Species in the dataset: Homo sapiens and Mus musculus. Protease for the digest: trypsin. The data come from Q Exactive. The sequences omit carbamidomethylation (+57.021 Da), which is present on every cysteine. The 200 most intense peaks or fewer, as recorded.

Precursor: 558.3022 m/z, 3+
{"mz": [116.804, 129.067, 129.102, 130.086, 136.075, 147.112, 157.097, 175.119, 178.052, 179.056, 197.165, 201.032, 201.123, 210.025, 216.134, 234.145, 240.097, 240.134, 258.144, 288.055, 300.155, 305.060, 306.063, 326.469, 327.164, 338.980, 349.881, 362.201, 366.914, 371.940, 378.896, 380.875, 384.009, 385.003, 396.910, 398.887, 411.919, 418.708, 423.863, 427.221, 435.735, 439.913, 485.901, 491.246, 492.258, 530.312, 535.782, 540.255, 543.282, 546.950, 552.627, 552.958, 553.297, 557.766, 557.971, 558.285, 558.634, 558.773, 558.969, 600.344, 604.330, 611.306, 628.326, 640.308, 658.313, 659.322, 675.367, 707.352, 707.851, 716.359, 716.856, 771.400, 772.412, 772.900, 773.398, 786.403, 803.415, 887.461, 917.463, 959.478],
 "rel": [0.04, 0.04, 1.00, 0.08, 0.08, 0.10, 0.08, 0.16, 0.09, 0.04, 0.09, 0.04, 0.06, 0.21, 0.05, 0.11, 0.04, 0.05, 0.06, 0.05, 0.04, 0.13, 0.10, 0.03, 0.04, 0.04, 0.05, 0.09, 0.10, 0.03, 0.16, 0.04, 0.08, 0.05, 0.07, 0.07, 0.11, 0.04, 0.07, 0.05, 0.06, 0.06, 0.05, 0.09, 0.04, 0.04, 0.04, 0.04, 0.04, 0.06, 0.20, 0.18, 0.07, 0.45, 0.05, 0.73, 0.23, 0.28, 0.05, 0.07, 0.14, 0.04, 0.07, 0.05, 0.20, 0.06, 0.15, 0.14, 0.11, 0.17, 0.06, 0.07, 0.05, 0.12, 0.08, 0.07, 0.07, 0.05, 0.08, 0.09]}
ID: KIEQEKNQALEQSK
Certainty: confident, 99%
PTMs: none; Explained intensity: 40%; Organism: Homo sapiens
Ion assignments:
  129.10 y1-H2O
  130.09 y1-NH3
  147.11 y1
  216.13 y2-H2O
  234.15 y2
  362.20 y3
  427.22 b7-NH3^2+
  435.74 b7^2+
  491.25 y4
  552.63 prec-NH3^3+
  552.96 prec-NH3^3+ isotope
  553.30 prec-NH3^3+ 2nd isotope
  604.33 y5
  611.31 b5-NH3
  628.33 b5
  675.37 y6
  707.35 y12-H2O^2+
  707.85 y12-H2O^2+ isotope
  716.36 y12^2+
  716.86 y12^2+ isotope
  772.90 y13^2+
  773.40 y13^2+ isotope
  786.40 y7-NH3
  803.42 y7
  917.46 y8